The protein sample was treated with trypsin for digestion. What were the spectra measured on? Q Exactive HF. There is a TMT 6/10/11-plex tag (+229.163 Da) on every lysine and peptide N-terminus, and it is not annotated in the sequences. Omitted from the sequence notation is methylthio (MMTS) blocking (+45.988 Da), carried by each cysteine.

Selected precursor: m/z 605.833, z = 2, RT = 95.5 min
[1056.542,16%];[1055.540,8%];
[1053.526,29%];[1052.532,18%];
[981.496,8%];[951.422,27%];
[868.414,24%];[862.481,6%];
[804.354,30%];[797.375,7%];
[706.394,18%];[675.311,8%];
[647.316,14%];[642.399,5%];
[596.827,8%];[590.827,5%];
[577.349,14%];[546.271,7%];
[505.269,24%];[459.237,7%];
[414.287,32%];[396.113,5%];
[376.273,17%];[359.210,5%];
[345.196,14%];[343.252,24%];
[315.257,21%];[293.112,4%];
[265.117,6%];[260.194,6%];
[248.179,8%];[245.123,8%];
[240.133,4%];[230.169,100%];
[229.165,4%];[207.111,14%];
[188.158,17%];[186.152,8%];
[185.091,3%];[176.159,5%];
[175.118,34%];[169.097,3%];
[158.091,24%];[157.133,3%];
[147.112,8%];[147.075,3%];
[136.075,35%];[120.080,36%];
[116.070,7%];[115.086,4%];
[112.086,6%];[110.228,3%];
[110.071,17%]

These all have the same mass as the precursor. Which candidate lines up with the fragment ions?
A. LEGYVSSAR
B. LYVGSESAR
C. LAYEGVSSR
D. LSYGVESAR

LAYEGVSSR, labeled C. Matched b and y ions by option: 3 for A, 3 for B, 9 for C and 3 for D.

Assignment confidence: 99%
Peaks accounted for: 112.09 is imm. R-NH3 | 136.08 is imm. Y | 158.09 is y1-NH3 | 175.12 is y1 | 230.17 is whole tag | 245.12 is y2-NH3 | 315.26 is a1 | 343.25 is b1 | 414.29 is b2 | 505.27 is y5 | 577.35 is b3 | 596.83 is parent-H2O++ | 706.39 is b4 | 797.38 is y7 | 862.48 is b6 | 868.41 is y8